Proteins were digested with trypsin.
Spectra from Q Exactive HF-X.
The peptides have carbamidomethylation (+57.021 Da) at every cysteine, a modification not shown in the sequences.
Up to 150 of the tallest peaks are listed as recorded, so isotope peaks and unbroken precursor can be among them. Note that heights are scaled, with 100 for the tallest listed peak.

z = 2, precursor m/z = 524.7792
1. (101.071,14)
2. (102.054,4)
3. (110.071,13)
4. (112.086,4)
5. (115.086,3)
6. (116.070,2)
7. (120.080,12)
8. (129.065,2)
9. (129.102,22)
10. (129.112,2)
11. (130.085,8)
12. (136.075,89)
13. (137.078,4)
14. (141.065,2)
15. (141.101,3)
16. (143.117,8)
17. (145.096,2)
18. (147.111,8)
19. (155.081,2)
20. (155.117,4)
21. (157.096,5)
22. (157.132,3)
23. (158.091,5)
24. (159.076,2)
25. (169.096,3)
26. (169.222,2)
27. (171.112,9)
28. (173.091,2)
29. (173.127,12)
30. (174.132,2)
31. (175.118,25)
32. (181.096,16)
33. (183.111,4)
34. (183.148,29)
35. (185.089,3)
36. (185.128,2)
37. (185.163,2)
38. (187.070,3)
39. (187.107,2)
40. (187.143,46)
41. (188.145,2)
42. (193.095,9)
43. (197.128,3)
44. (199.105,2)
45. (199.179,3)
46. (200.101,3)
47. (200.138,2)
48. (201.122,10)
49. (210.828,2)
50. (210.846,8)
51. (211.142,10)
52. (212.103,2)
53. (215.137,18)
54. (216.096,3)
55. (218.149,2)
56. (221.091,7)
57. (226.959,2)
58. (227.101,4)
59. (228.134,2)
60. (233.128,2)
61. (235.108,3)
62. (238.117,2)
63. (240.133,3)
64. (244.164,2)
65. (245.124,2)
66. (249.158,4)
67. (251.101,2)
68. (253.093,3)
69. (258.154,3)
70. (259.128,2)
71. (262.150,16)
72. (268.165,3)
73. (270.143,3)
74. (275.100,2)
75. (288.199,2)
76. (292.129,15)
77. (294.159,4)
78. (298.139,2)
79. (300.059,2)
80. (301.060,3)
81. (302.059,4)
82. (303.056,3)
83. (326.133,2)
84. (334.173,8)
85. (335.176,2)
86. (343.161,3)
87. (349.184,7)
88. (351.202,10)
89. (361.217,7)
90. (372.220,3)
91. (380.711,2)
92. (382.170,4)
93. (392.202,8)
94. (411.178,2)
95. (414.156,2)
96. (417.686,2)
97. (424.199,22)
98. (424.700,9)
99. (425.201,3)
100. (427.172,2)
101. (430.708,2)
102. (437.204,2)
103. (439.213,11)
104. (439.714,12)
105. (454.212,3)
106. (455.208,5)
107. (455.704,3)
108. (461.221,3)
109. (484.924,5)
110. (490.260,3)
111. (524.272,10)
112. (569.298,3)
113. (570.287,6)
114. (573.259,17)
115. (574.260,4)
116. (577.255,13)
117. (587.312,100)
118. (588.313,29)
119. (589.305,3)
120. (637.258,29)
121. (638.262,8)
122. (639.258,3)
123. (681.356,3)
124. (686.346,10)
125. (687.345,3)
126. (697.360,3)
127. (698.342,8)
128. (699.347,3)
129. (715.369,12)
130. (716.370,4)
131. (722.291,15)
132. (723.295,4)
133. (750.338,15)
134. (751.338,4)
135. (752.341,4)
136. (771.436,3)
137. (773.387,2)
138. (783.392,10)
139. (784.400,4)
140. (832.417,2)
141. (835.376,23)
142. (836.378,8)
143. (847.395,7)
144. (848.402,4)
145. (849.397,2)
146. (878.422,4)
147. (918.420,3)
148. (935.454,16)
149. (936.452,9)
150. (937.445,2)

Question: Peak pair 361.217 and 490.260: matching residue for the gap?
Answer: They sit 129.043 apart, and that matches glutamate (E) (residue mass 129.043).

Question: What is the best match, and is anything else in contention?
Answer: LGYQPEVSR
Confidence in the match: 0.90

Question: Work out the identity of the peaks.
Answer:
immonium Q	101.071
immonium E	102.054
immonium R-NH3	112.086
immonium R	129.112
immonium Y	136.075
immonium Y 13C	137.078
a(2)	143.117
y(1)-NH3	158.091
b(2)	171.112
y(1)	175.118
y(2)-NH3	245.124
y(2)	262.150
y(5)++	294.159
b(3)	334.173
b(3) 13C	335.176
y(6)-H2O++	349.184
y(3)	361.217
y(4)	490.260
y(5)-H2O	569.298
y(5)-NH3	570.287
y(5)	587.312
y(5) 13C	588.313
y(6)-H2O	697.360
y(6)-NH3	698.342
y(6)-NH3 13C	699.347
y(6)	715.369
y(6) 13C	716.370
y(8)-NH3	918.420
y(8)	935.454
y(8) 13C	936.452

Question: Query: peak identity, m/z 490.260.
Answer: m/z 490.260 = y(4); the last 4 residues (EVSR), charge 1+.